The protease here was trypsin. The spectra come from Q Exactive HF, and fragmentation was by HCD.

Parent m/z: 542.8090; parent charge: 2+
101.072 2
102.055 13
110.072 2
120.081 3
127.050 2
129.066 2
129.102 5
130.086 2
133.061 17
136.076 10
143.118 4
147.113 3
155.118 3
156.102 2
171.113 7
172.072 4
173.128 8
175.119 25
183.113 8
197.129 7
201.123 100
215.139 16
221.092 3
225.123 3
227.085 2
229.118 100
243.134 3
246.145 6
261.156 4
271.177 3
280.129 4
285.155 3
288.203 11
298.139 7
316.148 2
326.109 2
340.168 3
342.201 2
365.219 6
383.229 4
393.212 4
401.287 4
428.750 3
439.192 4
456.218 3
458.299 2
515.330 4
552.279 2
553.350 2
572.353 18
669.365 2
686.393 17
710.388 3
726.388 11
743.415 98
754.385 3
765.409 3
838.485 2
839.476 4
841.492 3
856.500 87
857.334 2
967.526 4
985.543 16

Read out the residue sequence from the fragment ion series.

From precursor m/z 542.8090 and charge 2+, the neutral mass comes to 1083.603 Da.

y ladder as read from the C-terminus, with water plus a proton (19.018) as the base:
y1 175.119: +156.101 = R
y2 288.203: +113.084 = L/I
y3 401.287: +113.084 = L/I
y4 515.330: +114.043 = N
y5 572.353: +57.023 = G
y6 686.393: +114.040 = N
y7 743.415: +57.022 = G
y8 856.500: +113.085 = L/I
y9 985.543: +129.043 = E
Remainder from the last y ion to MH+: 99.07 = V

The b-ion series, read from the N-terminus, with a start of 1.007 (one proton):
b2 229.118: +228.111 = possibly D + L/I, or E + V, or M + P (order not shown)
b3 342.201: +113.083 = L/I

The matched peptide reads VEIGNGNILR and has a calculated mass of 1083.604 Da. Caveat: nothing in these steps tells L from I.

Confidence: very strong, 99%
Fragment annotation: imm(E) = 102.06, internal-IG-CO = 143.12, internal-IG = 171.11, internal-GN = 172.07, y1 = 175.12, a2 = 201.12, internal-EI-CO = 215.14, internal-EI-H2O = 225.12, b2 = 229.12, internal-EI = 243.13, y2-NH3 = 271.18, internal-IGN = 285.16, y2 = 288.20, b3 = 342.20, y3 = 401.29, y8++ = 428.75, y4 = 515.33, b6-H2O = 552.28, y5 = 572.35, y6-NH3 = 669.37, y6 = 686.39, y7-NH3 = 726.39, y7 = 743.42, y8-NH3 = 839.48, y8 = 856.50, y9-H2O = 967.53, y9 = 985.54